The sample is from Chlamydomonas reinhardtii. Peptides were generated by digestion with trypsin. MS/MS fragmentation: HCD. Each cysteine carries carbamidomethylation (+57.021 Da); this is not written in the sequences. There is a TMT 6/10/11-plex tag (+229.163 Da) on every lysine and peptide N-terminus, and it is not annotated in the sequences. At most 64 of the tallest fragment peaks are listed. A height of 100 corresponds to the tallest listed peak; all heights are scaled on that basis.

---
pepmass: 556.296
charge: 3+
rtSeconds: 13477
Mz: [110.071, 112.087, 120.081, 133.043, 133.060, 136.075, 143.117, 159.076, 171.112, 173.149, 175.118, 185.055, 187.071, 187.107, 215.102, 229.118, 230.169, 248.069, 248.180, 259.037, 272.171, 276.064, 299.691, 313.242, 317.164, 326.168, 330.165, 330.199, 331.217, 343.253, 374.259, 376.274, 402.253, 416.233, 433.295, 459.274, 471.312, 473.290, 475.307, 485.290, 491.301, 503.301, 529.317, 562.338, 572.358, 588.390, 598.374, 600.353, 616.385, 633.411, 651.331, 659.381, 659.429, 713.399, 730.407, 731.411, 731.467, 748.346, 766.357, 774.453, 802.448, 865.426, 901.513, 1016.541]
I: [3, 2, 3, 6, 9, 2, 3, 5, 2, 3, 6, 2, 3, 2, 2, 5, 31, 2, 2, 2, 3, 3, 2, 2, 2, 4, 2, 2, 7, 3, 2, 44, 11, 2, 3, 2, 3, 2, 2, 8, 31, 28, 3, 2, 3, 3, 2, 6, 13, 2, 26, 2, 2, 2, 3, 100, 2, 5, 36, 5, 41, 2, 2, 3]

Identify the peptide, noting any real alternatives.
1. TATLDAVDCDK	0.99

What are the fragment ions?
{"133.043": "imm. C(cam)", "143.117": "int. AV-CO", "159.076": "int. DA-CO", "171.112": "int. AV", "187.071": "int. DA", "187.107": "int. VD-CO", "215.102": "int. VD", "229.118": "int. LD", "230.169": "cleaved tag", "248.069": "int. DC-CO", "276.064": "int. DC", "317.164": "y3-H2O++", "326.168": "y3++", "330.165": "int. TLD", "331.217": "b1", "374.259": "a2", "376.274": "y1", "402.253": "b2", "473.290": "y2-H2O", "475.307": "a3", "485.290": "b3-H2O", "491.301": "y2", "503.301": "b3", "588.390": "a4", "598.374": "b4-H2O", "616.385": "b4", "651.331": "y3", "713.399": "b5-H2O", "731.411": "b5", "748.346": "y4-H2O", "766.357": "y4", "774.453": "a6", "802.448": "b6", "865.426": "y5", "901.513": "b7", "1016.541": "b8"}